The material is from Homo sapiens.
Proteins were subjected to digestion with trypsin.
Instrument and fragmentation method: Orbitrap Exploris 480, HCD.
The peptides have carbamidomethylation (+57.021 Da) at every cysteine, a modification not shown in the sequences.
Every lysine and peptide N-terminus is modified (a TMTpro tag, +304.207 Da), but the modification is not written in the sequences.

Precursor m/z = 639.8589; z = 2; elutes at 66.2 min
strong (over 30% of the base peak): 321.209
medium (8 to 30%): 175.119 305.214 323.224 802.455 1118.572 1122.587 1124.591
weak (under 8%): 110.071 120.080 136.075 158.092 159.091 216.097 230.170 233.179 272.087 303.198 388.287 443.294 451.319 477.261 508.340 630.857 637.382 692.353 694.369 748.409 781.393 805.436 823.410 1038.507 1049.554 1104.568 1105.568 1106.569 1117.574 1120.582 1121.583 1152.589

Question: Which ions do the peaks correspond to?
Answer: 175.119 y1, 802.455 y6, 477.261 b2, 692.353 b4, 805.436 b5, 158.092 y1-NH3, 630.857 p-H2O++, 159.091 imm(W), 305.214 whole tag

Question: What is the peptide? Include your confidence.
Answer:
- GDQSLWIR [98%]

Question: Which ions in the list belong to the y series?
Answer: y1 and y6.

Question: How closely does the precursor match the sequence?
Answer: Calc. m/z 639.8599, error -1.6 ppm.

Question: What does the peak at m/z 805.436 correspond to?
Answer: m/z 805.436 is identified as b5, representing the first 5 residues (GDQSL), charge 1+.

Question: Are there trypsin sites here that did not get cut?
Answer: None were missed.